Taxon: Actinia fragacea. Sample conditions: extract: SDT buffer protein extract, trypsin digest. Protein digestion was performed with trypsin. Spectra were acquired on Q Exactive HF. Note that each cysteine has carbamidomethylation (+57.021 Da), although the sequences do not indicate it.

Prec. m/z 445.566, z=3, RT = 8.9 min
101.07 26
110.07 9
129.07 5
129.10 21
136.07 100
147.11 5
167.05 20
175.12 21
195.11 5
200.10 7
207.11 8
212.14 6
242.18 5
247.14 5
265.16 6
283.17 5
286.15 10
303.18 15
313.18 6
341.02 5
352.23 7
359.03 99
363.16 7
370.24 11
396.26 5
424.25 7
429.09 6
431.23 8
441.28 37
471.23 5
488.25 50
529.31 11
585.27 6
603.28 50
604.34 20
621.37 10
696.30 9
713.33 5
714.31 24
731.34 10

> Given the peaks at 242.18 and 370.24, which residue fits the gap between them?
Observed difference: 128.06. Matching residue: glutamine (Q). Residue mass: 128.06.

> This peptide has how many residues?
Number of residues: 11.

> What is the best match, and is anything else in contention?
#1 KLQAYQDGQQR: very high

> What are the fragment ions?
101.07: imm. Q; 136.07: imm. Y; 175.12: y1; 200.10: int. QA; 212.14: b4-H2O^2; 242.18: b2; 286.15: y2-NH3; 303.18: y2; 313.18: int. LQA; 352.23: b3-H2O; 363.16: int. QAY; 370.24: b3; 424.25: b4-NH3; 431.23: y3; 441.28: b4; 471.23: y4-NH3; 488.25: y4; 585.27: y5-H2O; 603.28: y5; 604.34: b5; 713.33: y6-H2O; 714.31: y6-NH3; 731.34: y6

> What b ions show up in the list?
b2, b3, b4 and b5.

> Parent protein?
Rootletin-like isoform X1 (LOC116290534, A0A6P8HCS5, Actinia tenebrosa), residues 184 to 194.

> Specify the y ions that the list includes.
y1, y2, y3, y4, y5 and y6.